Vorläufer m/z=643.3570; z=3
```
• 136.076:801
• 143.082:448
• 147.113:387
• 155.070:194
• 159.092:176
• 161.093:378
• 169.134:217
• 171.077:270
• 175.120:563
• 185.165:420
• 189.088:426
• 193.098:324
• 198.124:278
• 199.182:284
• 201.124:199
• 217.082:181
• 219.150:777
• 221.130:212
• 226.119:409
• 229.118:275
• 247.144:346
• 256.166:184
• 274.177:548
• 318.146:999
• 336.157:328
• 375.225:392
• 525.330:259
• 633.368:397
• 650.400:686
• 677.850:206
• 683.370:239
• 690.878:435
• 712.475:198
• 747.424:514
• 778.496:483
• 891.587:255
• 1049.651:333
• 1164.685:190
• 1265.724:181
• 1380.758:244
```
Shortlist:
1) STFVIDTDGTLKSIFRK (confidence 99%)
Modifications: none
Monoisotopic mass: 1927.0415 Da
Share of listed intensity explained: 58%
Backbone bonds with an ion: 11 of 16
Protein match: thioredoxin-dependent peroxiredoxin (bcp, A0A0K2GAH9)
Organism: Nitrospira moscoviensis
Order not fixed by the main ion series: S1-T2, G9-T10, S13-R16
Assigned peaks:
147.113: y1
650.400: y5
778.496: y6
891.587: y7
1049.651: y9
525.330: y9^2+
1164.685: y10
1265.724: y11
633.368: y11^2+
1380.758: y12
690.878: y12^2+
747.424: y13^2+
189.088: b2
336.157: b3
171.077: b2-18
318.146: b3-18
161.093: a2
201.124: SI internal
217.082: DT internal
219.150: FV-28 internal
229.118: ID internal
247.144: FV internal

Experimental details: The sample originates from Nitrospira moscoviensis. Experimental condition: strain: M-1; genome: NZ_CP011801.1; material: cells; medium: NOB mineral salts medium with nitrite; setting: membrane bioreactor, steady state; extract: membrane protein fraction (DDM solubilised). The protein sample was treated with trypsin for digestion. The data come from Q Exactive.